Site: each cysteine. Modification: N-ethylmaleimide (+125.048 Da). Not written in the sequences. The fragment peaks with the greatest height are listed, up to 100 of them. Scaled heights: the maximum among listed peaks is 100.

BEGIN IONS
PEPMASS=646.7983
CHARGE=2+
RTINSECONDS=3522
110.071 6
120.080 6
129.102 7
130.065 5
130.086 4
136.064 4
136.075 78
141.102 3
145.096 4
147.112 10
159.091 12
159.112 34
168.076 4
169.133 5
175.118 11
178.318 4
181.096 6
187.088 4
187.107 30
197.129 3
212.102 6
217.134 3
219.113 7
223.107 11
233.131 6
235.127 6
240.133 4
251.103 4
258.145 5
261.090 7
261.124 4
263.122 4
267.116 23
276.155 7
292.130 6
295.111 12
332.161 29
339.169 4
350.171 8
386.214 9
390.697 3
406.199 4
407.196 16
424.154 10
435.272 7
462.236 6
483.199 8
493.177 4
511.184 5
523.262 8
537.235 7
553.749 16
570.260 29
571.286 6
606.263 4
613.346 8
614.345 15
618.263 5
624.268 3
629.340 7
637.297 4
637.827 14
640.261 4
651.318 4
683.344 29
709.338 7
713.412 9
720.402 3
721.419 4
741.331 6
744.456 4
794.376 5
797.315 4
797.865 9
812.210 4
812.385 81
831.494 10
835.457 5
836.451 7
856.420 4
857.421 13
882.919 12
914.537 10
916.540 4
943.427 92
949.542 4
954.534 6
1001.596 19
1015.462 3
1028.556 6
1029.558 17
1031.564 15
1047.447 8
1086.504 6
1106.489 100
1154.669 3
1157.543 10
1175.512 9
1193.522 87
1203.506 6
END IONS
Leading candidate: VSYMEIYMEK, firm, 99%
Elemental formula: C58H89N11O18S2; Monoisotopic mass: 1291.5828 Da; Matched intensity: 62%; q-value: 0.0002; Neutral mass: 1291.582 Da; Stretches of unproven order: none
What each peak is:
ion	m/z
y1-H2O	129.102
y1-NH3	130.086
imm Y	136.075
y1	147.112
a2	159.112
b2	187.107
int(SY-CO)	223.107
int(SY)	251.103
y2-H2O	258.145
int(ME)	261.090
int(YM-CO)	267.116
y2	276.155
int(YM)	295.111
b3-H2O	332.161
b3	350.171
int(EIY)	406.199
y3	407.196
int(YME)	424.154
int(SYME)	511.184
int(YMEI)	537.235
y8^2	553.749
y4	570.260
y5	683.344
y6-H2O	794.376
y6	812.385
y7	943.427
y8	1106.489
y9-H2O	1175.512
y9	1193.522

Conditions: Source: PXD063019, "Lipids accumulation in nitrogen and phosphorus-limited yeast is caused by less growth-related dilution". The study's record names Yarrowia lipolytica and Rhodotorula toruloides. Sample details: strain: IFO0880; material: cells; method: label-free data-dependent acquisition, Orbitrap Fusion Lumos. Proteins were cut into peptides with trypsin. Precursors were fragmented using HCD.